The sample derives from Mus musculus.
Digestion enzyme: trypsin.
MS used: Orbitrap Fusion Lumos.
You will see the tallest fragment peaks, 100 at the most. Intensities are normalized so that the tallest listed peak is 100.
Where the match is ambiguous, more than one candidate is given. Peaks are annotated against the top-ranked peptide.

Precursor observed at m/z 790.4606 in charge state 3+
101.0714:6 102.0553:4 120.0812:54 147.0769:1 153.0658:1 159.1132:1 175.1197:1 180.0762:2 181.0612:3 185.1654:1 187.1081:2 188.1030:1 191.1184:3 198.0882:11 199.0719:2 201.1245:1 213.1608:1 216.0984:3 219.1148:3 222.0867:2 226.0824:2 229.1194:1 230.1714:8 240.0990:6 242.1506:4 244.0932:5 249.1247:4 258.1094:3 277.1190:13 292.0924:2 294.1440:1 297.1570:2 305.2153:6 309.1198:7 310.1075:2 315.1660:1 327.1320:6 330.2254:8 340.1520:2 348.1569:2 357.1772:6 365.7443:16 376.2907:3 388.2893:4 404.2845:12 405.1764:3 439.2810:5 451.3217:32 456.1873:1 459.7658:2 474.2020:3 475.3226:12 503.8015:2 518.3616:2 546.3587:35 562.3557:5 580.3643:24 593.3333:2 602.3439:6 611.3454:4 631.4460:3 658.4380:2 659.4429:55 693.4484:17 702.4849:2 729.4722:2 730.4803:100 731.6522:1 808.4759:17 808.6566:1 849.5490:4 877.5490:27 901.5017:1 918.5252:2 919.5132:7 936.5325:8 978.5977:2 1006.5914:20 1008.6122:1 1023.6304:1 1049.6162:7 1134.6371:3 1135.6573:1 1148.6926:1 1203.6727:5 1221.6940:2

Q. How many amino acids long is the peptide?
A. It has 16 residues.

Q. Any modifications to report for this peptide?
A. Modified: yes (a TMTpro tag on the N-terminus and a TMTpro tag on K16).

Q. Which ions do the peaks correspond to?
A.
mz,ion
451.3217,y1 +K(tmtpro)
580.3643,y2 +E
693.4484,y3 +L
808.4759,y4 +D
936.5325,y5 +Q
1049.6162,y6 +L
1148.6926,y7 +V
404.2845,b1 +(tmtpro)-V
475.3226,b2 +A
546.3587,b3 +A
659.4429,b4 +L
730.4803,b5 +A
877.5490,b6 +F
1006.5914,b7 +E
1221.6940,b9 +QS
562.3557,y2-H2O
918.5252,y5-H2O
919.5132,y5-NH3
459.7658,y5-H2O^2+
1203.6727,b9-H2O
376.2907,a1
518.3616,a3
631.4460,a4
702.4849,a5
849.5490,a6
978.5977,a7
159.1132,int(SV-CO)
185.1654,int(VL-CO)
187.1081,int(SV)
188.1030,int(QS-CO)
191.1184,int(AF-CO)
198.0882,int(QS-H2O)
201.1245,int(DL-CO)
213.1608,int(VL)
216.0984,int(QS)
219.1148,int(AF)
229.1194,int(DL)
240.0990,int(EQ-H2O)
242.1506,int(LQ)
244.0932,int(QD)
249.1247,int(FE-CO)
258.1094,int(EQ)
277.1190,int(FE)
297.1570,int(QSV-H2O)
315.1660,int(QSV)
348.1569,int(AFE)
357.1772,int(LQD)
405.1764,int(FEQ)
101.0714,Q immonium
102.0553,E immonium
120.0812,F immonium
305.2153,whole tag

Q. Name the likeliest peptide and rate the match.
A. (tmtpro)-VAALAFEQSVLQDLEK(tmtpro), 99%

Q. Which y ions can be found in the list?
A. y1, y2, y3, y4, y5, y6 and y7.

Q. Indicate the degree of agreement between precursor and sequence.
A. The calculated m/z comes out at 790.4572, for an error of +4.2 ppm.

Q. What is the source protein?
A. Ras-related protein Rab-36 (Rab36, Q8CAM5), residues 217 to 232.